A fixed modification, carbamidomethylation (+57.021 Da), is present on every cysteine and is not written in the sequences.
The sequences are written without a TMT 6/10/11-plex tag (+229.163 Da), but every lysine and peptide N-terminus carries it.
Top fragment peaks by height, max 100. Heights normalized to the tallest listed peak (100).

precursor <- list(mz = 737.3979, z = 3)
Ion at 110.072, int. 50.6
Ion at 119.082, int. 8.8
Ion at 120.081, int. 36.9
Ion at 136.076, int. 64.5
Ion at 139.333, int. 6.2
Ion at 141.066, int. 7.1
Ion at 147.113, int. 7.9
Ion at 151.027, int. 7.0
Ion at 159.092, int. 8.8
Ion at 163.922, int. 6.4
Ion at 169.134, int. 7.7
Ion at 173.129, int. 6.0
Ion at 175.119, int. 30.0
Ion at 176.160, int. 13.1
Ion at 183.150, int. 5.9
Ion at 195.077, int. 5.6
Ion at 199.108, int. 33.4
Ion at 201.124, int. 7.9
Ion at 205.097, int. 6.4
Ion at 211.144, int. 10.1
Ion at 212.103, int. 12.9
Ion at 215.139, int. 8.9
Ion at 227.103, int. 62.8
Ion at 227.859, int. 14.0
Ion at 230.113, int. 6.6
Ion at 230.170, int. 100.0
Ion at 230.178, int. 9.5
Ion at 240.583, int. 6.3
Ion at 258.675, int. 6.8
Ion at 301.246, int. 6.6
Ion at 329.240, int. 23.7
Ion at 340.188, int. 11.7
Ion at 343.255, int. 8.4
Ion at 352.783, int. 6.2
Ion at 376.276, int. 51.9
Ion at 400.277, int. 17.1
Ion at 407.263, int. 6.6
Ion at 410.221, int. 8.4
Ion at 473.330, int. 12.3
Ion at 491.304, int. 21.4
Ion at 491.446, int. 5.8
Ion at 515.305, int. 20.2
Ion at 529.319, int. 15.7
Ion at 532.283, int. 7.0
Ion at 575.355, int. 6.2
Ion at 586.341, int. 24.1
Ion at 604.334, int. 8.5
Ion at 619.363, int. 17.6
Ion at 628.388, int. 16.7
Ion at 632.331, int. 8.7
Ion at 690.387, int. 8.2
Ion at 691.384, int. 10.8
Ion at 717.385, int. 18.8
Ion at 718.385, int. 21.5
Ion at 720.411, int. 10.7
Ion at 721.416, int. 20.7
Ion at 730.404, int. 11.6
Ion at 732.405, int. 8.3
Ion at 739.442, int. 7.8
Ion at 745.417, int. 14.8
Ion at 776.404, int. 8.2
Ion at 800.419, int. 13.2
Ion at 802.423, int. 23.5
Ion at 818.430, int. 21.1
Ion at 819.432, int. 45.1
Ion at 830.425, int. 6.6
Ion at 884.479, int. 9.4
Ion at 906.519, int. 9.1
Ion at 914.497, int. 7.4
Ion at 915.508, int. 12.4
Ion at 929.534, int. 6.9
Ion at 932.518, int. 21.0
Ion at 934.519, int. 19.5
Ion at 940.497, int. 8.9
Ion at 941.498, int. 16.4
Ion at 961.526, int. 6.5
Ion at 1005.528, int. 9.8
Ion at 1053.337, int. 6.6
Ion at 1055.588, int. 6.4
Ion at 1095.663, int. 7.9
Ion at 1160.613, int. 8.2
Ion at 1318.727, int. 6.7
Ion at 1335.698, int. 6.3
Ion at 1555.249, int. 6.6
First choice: VAEGMTLPELGYTQDK
Match confidence: 99%
Share of listed intensity explained: 33% | Bond coverage: 11 of 15 | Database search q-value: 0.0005 | Species: Drosophila melanogaster | Precursor neutral mass: 2209.172 Da
Fragment matches: 136.076: imm. Y; 230.170: intact tag; 301.246: a1; 329.240: b1; 340.188: internal LPE; 376.276: y1; 400.277: b2; 491.304: y2; 529.319: b3; 586.341: b4; 619.363: y3; 717.385: b5; 720.411: y4; 800.419: b6-H2O; 818.430: b6; 940.497: y6

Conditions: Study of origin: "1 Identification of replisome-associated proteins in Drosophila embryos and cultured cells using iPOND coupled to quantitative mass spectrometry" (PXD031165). Origin (species): Drosophila melanogaster. Conditions of this sample: extract: iPOND streptavidin pull-down of EdU-labelled nascent chromatin; multiplexed conditions: EdU pulse and thymidine chase replicates. Proteolysis: trypsin. Precursors were fragmented using HCD.